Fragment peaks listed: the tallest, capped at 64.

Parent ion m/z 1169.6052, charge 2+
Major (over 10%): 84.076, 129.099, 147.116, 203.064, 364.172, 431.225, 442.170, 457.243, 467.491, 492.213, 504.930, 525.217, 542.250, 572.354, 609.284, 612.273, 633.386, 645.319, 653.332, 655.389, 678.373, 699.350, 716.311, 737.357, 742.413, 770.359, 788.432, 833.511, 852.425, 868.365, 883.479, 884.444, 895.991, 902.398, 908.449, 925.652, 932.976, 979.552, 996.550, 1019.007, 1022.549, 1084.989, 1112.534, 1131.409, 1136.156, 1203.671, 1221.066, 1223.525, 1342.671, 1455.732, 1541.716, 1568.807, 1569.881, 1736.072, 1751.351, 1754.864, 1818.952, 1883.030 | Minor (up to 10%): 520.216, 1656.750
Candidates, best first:
#1 KYDLSYLIPYNGNVAAVFYK - 0.90
Modifications: none
Elemental formula: C113H164N24O30
Calculated mass: 2337.2045 Da
Explained intensity: 28%
Backbone bonds with an ion: 7 of 19
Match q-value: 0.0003
From protein: Multiple inositol polyphosphate phosphatase 1 (100578307, A0A7M7G9X0)
Protein positions: 377-396
Organism: Apis mellifera
Measured neutral mass: 2337.196 Da
Identified fragments:
ion	m/z
y(1)	147.116
y(3)	457.243
y(12)	1342.671
y(13)	1455.732
y(14)	1568.807
y(16)	1818.952
b(6)	770.359
b(7)	883.479
b(8)	996.550
b(13)	1541.716
y(1)-18	129.099
b(8)-17	979.552
b(17)-17^2	932.976

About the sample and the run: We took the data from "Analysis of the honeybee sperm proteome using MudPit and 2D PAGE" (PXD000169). Sample source (organism): Apis mellifera. Sample details: material: sperm; time: adult male, 2-3 weeks after emergence; method: MudPIT, strong cation exchange then C18, Agilent QTOF. For digestion, trypsin was used.